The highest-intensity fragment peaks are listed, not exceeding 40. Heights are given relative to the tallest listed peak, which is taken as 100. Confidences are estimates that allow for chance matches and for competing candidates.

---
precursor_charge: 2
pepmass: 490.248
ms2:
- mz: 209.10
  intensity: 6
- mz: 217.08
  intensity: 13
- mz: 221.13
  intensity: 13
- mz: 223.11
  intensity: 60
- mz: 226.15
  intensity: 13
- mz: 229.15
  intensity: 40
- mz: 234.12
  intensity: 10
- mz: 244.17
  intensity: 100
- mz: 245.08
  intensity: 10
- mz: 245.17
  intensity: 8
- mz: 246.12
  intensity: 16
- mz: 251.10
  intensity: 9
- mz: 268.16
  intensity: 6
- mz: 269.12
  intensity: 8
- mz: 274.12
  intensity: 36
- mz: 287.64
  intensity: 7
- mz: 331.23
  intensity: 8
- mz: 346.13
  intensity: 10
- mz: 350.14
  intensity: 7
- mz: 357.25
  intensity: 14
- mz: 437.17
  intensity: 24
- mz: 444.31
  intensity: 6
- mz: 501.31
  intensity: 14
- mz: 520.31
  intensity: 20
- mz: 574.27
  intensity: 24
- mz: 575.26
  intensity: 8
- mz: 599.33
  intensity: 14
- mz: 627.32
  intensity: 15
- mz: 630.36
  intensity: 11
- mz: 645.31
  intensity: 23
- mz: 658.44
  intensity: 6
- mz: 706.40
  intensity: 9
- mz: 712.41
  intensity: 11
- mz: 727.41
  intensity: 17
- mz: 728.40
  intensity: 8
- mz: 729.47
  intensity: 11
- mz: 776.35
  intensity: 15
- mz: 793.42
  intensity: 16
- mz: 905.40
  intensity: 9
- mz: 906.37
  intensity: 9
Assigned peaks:
244.17: y2 +PK
357.25: y3 +L
520.31: y4 +Y
706.40: y5 +W
793.42: y6 +S
Top candidate: DASWYLPK
How sure: almost certain, 99%
Alternatives: none
Calculated mass: 978.4811 Da | Explained intensity: 24% | Bond coverage: 5 of 7 | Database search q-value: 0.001 | Source protein: 3-mercaptopyruvate sulfurtransferase (Mpst, P97532) | Location: 33-40 | Organism: Rattus norvegicus | Neutral mass: 978.481 Da | Residues whose order the peaks leave open: D1-A2, P7-K8

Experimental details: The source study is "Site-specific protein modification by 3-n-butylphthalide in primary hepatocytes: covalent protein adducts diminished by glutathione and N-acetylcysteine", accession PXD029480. Taxon: Rattus norvegicus. Primary rat hepatocyte proteins digested and analysed by LC-MS/MS on a Q Exactive HF-X to identify 3-OH-NBP-modified Cys, Lys and Ser sites. Digestion protease: trypsin. Recorded on Q Exactive HF-X.